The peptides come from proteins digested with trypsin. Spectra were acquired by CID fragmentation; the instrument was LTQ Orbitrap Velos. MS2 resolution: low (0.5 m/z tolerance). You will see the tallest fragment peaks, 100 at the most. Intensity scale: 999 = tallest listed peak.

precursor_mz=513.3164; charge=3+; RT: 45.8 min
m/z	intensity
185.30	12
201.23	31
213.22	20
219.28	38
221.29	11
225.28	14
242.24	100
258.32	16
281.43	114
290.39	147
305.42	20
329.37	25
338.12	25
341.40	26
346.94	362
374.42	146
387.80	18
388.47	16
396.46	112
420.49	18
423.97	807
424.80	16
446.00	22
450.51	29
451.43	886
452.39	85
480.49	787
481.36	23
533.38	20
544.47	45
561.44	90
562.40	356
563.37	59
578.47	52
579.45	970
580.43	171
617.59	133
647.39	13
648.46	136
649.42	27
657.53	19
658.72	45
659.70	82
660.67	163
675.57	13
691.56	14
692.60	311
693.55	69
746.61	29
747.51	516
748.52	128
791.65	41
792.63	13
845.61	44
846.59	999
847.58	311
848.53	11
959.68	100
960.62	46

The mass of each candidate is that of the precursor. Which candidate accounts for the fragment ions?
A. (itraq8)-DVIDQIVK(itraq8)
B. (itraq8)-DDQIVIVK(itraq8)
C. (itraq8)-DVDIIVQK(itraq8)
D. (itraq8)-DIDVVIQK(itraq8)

Option D. b and y ions matched: 5 for A, 2 for B, 9 for C and 14 for D.

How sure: very strong, 99%
Interpreted peaks: 846.59 b5 | 579.45 y2 | 451.43 y1 | 423.97 b5(2+) | 480.49 b6(2+) | 747.51 b4 | 346.94 y3(2+) | 562.40 y2-NH3 | 692.60 y3 | 847.58 b5+i | 580.43 y2+i | 290.39 y2(2+) | 374.42 b4(2+) | 648.46 b3 | 748.52 b4+i | 396.46 y4(2+) | 959.68 b6 | 561.44 y2-H2O | 452.39 y1+i | 693.55 y3+i | 563.37 y2-NH3+i | 960.62 b6+i | 544.47 b7(2+) | 791.65 y4 | 649.42 b3+i | 446.00 y5(2+) | 533.38 b2 | 792.63 y4+i